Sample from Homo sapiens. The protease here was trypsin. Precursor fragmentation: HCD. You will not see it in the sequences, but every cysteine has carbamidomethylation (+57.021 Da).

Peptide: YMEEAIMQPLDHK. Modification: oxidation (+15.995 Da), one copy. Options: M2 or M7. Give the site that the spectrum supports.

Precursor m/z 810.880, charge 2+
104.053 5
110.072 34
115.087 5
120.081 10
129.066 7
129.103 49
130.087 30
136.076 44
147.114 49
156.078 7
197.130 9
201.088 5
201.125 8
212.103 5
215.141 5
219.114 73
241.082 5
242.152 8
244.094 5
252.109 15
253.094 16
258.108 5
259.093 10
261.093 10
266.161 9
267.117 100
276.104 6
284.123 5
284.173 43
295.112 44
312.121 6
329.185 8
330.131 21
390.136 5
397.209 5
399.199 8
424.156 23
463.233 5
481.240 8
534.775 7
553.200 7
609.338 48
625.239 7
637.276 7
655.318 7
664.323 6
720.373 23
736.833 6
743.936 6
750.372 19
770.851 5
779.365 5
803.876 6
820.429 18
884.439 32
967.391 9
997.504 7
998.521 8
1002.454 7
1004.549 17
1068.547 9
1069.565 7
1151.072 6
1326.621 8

Fits M7, not M2: b2 at 295.112, b3 at 424.156 and y7 at 884.439. YMEEAIM(ox)QPLDHK, modified at M7.

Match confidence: near certain
Peak identities:
267.12: a2
129.10: y1-H2O
147.11: y1
609.34: y5
295.11: b2
136.08: immonium Y
284.17: y2
110.07: immonium H
884.44: y7
130.09: y1-NH3
720.37: y6-NH3
424.16: b3
330.13: int(EEA)
820.43: y7-CH4SO
1004.55: y9-CH4SO
253.09: int(DH)
261.09: int(ME)
259.09: int(EE)
266.16: y2-H2O
1068.55: y9
399.20: y3
1326.62: y11
534.78: y9++
655.32: y11-NH3++
553.20: b4
997.50: y8
276.10: int(M(ox)Q)
312.12: int(EEA-H2O)
463.23: int(PLDH)
390.14: int(MEE)
241.08: int(EE-H2O)
201.09: int(EA)
104.05: immonium M